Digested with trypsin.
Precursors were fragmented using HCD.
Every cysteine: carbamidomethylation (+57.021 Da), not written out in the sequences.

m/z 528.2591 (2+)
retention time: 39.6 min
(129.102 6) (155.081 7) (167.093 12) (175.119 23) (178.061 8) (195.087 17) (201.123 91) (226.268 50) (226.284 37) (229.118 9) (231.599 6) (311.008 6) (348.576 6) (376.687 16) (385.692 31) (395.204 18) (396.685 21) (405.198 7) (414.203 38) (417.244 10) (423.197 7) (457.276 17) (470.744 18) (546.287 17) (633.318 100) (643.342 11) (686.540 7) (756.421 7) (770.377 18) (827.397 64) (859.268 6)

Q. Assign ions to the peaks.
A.
167.093: GH-28 internal
175.119: y1
195.087: GH internal
201.123: a2
229.118: b2
385.692: y6^2+
395.204: a4
405.198: y7-18^2+
414.203: y7^2+
417.244: y3
423.197: b4
470.744: y8^2+
546.287: y4
633.318: y5
770.377: y6
827.397: y7

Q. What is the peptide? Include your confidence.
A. DIGHSEIER
ID confidence: 99%
Alternative assignments: none

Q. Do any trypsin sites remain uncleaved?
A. No, none.

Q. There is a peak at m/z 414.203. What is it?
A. That's y7^2+ at m/z 414.203, in other words the last 7 residues (GHSEIER), charge 2+.